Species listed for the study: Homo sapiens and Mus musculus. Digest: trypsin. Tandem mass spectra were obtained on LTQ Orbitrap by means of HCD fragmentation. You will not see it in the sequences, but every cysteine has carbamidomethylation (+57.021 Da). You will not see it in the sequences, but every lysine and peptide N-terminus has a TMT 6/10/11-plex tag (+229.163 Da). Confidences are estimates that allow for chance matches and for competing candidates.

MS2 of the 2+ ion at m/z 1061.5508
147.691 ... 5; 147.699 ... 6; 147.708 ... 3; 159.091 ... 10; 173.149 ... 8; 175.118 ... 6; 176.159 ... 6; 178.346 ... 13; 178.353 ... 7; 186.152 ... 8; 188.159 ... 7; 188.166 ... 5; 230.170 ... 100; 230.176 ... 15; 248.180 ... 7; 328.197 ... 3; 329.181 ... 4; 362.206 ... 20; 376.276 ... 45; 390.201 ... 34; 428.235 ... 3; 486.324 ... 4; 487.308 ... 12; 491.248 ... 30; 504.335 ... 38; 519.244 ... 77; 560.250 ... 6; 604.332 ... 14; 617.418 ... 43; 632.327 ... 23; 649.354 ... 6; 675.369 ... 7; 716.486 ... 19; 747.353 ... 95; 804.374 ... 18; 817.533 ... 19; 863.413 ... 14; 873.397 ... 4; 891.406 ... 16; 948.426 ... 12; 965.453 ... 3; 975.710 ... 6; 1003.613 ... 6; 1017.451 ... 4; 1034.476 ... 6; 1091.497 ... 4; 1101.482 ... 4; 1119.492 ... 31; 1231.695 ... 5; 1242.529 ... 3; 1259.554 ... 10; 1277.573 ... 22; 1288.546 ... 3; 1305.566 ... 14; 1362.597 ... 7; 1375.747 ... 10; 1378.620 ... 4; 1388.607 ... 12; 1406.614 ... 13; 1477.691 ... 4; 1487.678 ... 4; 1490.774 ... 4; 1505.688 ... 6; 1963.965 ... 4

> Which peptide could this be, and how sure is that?
CEIDGSGNGWTVLQK, probability 0.99

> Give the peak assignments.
{"159.091": "immonium W", "230.170": "cleaved tag", "362.206": "a(1)", "376.276": "y(1)", "390.201": "b(1)", "486.324": "y(2)-H2O", "487.308": "y(2)-NH3", "491.248": "a(2)", "504.335": "y(2)", "519.244": "b(2)", "604.332": "a(3)", "617.418": "y(3)", "632.327": "b(3)", "716.486": "y(4)", "747.353": "b(4)", "804.374": "b(5)", "817.533": "y(5)", "863.413": "a(6)", "873.397": "b(6)-H2O", "891.406": "b(6)", "948.426": "b(7)", "1003.613": "y(6)", "1091.497": "a(9)", "1101.482": "b(9)-H2O", "1119.492": "b(9)", "1231.695": "y(9)", "1277.573": "a(10)", "1288.546": "b(10)-NH3", "1305.566": "b(10)", "1375.747": "y(11)", "1378.620": "a(11)", "1388.607": "b(11)-H2O", "1406.614": "b(11)", "1477.691": "a(12)", "1487.678": "b(12)-H2O", "1490.774": "y(12)", "1505.688": "b(12)"}

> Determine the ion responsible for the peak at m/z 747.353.
m/z: 747.353 | Ion: b(4) | Description: the first 4 residues (CEID), charge 1+